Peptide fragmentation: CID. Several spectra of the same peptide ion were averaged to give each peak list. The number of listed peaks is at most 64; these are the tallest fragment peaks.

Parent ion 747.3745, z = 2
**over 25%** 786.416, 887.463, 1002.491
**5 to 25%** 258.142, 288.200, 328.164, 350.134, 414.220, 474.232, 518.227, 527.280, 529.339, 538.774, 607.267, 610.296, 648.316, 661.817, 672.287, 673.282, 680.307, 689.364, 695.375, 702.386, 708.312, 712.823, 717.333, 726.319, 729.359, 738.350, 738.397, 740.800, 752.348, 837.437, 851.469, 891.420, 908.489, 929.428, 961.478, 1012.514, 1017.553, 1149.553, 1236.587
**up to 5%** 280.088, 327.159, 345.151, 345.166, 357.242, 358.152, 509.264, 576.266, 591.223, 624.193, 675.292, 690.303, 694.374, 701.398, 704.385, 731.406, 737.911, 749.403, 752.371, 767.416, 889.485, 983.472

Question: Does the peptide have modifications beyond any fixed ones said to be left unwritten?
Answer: Yes, namely carbamidomethylation on C9.

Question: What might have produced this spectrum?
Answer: ASVSFDTPC[Carbamidomethyl]GALLR
Confidence: firm

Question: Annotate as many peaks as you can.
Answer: b3 at 258.142, y2 at 288.200, b4-H2O at 327.159, b4 at 345.166, SFD internal at 350.134, b5-H2O at 474.232, y5 at 529.339, b6 at 607.267, a7 at 680.307, y6 at 689.364, b7-H2O at 690.303, b7 at 708.312, parent-H2O++ at 738.350, y7 at 786.416, y8 at 887.463, y9 at 1002.491, y10 at 1149.553, y11 at 1236.587

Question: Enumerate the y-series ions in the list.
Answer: y2, y5, y6, y7, y8, y9, y10 and y11.